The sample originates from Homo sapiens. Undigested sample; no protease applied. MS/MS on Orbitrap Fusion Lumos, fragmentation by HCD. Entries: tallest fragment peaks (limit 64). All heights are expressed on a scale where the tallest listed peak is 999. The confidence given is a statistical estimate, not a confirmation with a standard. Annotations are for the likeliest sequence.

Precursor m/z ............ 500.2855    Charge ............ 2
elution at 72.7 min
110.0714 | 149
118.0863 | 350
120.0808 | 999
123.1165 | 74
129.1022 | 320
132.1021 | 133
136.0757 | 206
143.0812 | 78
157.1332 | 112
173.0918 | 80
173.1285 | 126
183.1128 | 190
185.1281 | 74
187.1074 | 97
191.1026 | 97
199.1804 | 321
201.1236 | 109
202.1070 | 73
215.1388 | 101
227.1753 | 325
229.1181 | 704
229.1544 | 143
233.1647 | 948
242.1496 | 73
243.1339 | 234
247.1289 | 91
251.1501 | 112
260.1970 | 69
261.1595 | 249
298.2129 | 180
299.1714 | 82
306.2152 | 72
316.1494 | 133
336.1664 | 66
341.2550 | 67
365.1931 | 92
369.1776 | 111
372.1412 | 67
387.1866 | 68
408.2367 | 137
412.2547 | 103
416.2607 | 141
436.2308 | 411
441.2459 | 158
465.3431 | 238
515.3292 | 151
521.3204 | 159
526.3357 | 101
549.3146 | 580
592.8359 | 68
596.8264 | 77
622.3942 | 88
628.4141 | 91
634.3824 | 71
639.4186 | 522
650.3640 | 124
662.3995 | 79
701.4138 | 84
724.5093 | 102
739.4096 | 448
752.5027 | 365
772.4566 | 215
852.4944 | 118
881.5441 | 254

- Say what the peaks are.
  y2 +TA (191.1026) | y4 +HI (441.2459) | y7 +ANL (739.4096) | y8 +L (852.4944) | b2 +FL (261.1595) | y2-H2O (173.0918) | y6-H2O (650.3640) | a2 (233.1647) | internal-LAN (299.1714) | internal-NLH (365.1931) | internal-LANL (412.2547) | internal-ANLH (436.2308) | immonium H (110.0714) | immonium F (120.0808)

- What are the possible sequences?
  FLANLHITA
Match probability: 99%